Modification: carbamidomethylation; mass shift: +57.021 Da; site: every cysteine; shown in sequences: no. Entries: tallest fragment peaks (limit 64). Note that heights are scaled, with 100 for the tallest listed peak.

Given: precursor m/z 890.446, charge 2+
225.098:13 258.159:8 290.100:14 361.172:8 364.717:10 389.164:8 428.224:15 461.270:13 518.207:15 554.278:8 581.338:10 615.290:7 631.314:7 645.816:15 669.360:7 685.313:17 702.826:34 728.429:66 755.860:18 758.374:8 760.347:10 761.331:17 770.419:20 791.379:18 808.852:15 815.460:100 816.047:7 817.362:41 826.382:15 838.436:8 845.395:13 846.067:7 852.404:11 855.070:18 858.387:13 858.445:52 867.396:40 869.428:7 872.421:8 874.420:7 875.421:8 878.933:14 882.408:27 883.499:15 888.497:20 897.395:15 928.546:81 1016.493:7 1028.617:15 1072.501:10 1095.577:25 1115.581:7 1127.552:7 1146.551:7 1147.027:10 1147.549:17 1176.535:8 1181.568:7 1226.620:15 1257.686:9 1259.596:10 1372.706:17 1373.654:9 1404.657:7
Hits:
#1 VVAHM[+15.9949]MPDLPNVGVER: 0.90
Formula: C76H126N22O23S2
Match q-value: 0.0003
Order not fixed by the main ion series: P7-D8, P10-R16
Annotation: 858.45 (precursor-64^2), 1095.58 (y10), 770.42 (y7), 791.38 (y14^2), 755.86 (y13^2), 685.31 (b6), 1226.62 (y11), 883.50 (y8), 897.40 (b8), 1373.65 (y12), 554.28 (b5)

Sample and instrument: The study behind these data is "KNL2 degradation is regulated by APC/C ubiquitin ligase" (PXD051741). Source species: Arabidopsis thaliana. Conditions of this sample: extract: IgG bead affinity purification, in-gel tryptic digest. Enzyme: trypsin. The peptides were measured on maXis.